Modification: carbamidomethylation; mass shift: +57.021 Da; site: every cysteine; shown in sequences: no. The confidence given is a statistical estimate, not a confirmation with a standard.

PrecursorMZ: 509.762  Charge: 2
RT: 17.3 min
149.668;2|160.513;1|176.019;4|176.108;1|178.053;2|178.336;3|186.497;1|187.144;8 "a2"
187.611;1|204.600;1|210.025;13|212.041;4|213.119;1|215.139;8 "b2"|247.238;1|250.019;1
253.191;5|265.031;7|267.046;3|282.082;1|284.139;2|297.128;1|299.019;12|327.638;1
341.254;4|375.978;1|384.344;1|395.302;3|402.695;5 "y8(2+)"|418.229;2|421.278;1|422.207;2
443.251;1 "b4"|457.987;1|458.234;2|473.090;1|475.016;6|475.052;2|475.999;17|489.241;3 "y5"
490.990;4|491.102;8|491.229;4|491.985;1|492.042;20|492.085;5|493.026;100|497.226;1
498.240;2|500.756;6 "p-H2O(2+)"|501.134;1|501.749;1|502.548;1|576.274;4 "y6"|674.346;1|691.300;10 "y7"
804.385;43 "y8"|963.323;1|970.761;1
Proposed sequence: TILDSGGAER
Conf.: 90%
Mods: none | Elemental formula: C41H71N13O17

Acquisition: The specimen is from Staphylococcus aureus. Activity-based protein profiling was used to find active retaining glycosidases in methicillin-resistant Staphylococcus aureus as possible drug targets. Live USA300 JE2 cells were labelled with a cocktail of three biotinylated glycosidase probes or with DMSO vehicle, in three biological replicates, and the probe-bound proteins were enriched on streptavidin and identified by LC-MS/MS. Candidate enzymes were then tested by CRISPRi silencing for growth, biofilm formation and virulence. Recorded for this sample: strain: USA300 JE2; material: cells; medium: tryptic soy agar with 100 mM MgCl2; time: 24 h growth; extract: streptavidin enrichment of probe-labelled proteins. Enzyme: trypsin. How were the spectra acquired? On LTQ Orbitrap, using CID.